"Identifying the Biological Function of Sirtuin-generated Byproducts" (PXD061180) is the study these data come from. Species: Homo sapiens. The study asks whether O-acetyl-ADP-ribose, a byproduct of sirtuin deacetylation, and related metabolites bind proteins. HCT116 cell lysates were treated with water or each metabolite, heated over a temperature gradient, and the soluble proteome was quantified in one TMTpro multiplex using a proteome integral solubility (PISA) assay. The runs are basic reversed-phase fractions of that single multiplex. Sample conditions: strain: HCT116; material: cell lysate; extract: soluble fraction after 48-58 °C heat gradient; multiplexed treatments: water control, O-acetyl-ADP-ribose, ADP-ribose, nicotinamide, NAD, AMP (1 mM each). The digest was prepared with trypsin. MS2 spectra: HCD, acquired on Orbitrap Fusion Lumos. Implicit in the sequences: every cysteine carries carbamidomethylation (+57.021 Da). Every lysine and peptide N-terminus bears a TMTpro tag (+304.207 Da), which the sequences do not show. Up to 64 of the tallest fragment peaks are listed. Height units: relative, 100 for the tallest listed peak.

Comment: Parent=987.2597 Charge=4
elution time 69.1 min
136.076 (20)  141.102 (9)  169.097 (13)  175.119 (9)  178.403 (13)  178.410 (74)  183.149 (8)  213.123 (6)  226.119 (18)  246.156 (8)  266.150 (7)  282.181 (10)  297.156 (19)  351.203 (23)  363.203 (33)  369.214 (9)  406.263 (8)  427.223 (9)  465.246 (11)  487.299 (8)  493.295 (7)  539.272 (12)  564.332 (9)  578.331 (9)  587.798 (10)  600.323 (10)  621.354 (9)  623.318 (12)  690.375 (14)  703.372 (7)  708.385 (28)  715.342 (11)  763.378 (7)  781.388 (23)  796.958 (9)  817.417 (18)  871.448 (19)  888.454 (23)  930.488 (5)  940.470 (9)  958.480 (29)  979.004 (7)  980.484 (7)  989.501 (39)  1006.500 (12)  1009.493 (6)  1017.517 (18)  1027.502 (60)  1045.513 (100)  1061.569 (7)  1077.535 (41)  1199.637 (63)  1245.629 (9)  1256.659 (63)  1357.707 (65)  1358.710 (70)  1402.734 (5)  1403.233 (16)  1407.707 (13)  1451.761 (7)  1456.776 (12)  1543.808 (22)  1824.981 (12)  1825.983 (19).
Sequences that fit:
1) TSAGSYSSPPPAPYSAPQAPALSVTGPITANSEQIAR, probability 99%
Mods: only the fixed ones; Molecular formula: C167[13C]7H274N44[15N]2O58; Calculated monoisotopic mass: 3945.0081 Da; Precursor mass error: +0.4 ppm; Share of listed intensity explained: 76%; Cleavages seen: 23 of 36; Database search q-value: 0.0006; Source protein: TOM1-like protein 2 (TOM1L2, Q6ZVM7); Order not shown by the fragments: P10-A12, P13-A19, P20-L22, P27-I28, S32-E33, Q34-I35
Peak identities: {"136.076": "Y immonium", "141.102": "internal PA-CO", "169.097": "internal PA", "175.119": "y1", "226.119": "internal PQ", "246.156": "y2", "266.150": "internal PPA", "282.181": "internal PAL", "297.156": "internal APQ", "363.203": "internal PPPA", "369.214": "internal PALS", "406.263": "b1", "465.246": "internal PQAPA", "487.299": "y4", "493.295": "b2", "564.332": "b3", "578.331": "internal PQAPAL", "600.323": "y11^2", "621.354": "b4", "623.318": "internal PPPAPY", "690.375": "b5-H2O", "703.372": "y6", "708.385": "b5", "817.417": "y7", "871.448": "b6", "888.454": "y8", "930.488": "a7", "940.470": "b7-H2O", "958.480": "b7", "989.501": "y9", "1017.517": "a8", "1027.502": "b8-H2O", "1045.513": "b8", "1199.637": "y11", "1256.659": "y12", "1357.707": "y13", "1358.710": "y13 13C", "1402.734": "y28^2", "1403.233": "y28^2 13C", "1407.707": "b12", "1456.776": "y14", "1543.808": "y15", "1824.981": "y18", "1825.983": "y18 13C"}